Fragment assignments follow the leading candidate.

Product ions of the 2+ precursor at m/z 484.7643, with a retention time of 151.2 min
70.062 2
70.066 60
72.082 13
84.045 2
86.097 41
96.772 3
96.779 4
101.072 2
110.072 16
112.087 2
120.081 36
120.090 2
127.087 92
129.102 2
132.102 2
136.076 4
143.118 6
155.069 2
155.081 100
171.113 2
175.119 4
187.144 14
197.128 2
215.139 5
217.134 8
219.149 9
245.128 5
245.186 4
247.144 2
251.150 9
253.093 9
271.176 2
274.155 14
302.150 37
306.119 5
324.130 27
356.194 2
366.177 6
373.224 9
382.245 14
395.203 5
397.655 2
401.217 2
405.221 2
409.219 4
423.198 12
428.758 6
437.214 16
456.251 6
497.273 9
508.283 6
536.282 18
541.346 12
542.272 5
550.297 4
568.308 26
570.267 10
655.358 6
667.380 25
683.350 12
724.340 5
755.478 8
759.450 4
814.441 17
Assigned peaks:
y(1): 132.102
y(2): 245.186
y(3): 382.245
y(4): 497.273
y(5): 568.308
y(6): 667.380
y(7): 814.441
y(8)++: 456.251
b(2): 155.081
b(3): 302.150
b(4): 401.217
b(7): 724.340
y(5)-H2O: 550.297
a(2): 127.087
a(3): 274.155
a(4): 373.224
int VA-CO: 143.118
int VA: 171.113
int PF-CO: 217.134
int FV-CO: 219.149
int PF: 245.128
int FV: 247.144
int HL: 251.150
int DH: 253.093
int ADH: 324.130
int DHL: 366.177
int VADH: 423.198
int ADHL: 437.214
imm P: 70.066
imm V: 72.082
imm L/I: 86.097
imm H: 110.072
imm F: 120.081
Best candidate: GPFVADHLL
Est. probability: 0.99
Modified residues: none; Molecular formula: C46H69N11O12; Monoisotopic mass: 967.5127 Da; Matched intensity: 80%; Backbone bonds with an ion: 8 of 8; Neutral mass: 967.514 Da; Specificity: one end was not made by the enzyme; Order taken from the database: none

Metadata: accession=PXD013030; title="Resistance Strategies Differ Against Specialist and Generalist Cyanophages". Recorded for this sample: organism: Synechococcus; treatment: cyanophage infection. The protease used was trypsin. Mass spectrometer: Q Exactive. Fragmentation method: HCD.